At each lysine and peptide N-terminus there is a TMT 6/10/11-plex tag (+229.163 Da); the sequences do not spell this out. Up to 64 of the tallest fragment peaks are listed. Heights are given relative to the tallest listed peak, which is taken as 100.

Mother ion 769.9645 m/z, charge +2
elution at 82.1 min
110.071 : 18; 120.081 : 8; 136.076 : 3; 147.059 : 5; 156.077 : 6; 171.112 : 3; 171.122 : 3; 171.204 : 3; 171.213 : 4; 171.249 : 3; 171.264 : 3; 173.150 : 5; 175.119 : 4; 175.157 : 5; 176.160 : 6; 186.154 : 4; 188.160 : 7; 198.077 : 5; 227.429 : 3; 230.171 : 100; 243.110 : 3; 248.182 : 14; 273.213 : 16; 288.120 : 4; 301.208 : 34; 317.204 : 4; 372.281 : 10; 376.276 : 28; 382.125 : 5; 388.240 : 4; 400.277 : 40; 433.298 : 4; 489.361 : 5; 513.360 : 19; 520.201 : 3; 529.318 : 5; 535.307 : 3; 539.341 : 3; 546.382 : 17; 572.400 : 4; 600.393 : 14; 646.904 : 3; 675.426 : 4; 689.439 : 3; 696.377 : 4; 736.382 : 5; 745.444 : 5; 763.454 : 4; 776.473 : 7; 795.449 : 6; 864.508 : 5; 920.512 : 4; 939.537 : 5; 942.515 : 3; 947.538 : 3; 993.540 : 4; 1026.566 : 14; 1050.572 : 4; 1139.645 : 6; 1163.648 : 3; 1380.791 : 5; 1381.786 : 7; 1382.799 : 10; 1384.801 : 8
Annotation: [(376.276, "y_1"), (489.361, "y_2"), (546.382, "y_3"), (675.426, "y_4"), (776.473, "y_5"), (939.537, "y_6"), (1026.566, "y_7"), (1139.645, "y_8"), (301.208, "b_1"), (400.277, "b_2"), (513.360, "b_3"), (600.393, "b_4"), (763.454, "b_5"), (864.508, "b_6"), (993.540, "b_7"), (1050.572, "b_8"), (1163.648, "b_9"), (745.444, "b_5-H2O"), (273.213, "a_1"), (372.281, "a_2"), (572.400, "a_4"), (171.112, "internal GL"), (288.120, "internal TEG"), (136.076, "imm Y"), (230.171, "whole tag")]
Candidate peptides:
1. AVISYTEGLK - near certain, 99%
Modifications: only the fixed ones
Calculated mass: 1537.9121 Da
Explained intensity: 64%
Backbone bonds with an ion: 9 of 9
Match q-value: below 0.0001
From protein: Tetratricopeptide repeat protein 4 (TTC4, O95801)
Species: Homo sapiens
Stretches of unproven order: none

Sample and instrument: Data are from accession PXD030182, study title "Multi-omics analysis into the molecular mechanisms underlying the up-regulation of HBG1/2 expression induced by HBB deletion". organism=Homo sapiens. Conditions of this sample: strain: HUDEP2; material: cells; mixed conditions: wild type and HBB knockout. For digestion, trypsin was used. MS instrument: LTQ Orbitrap | fragmentation: HCD.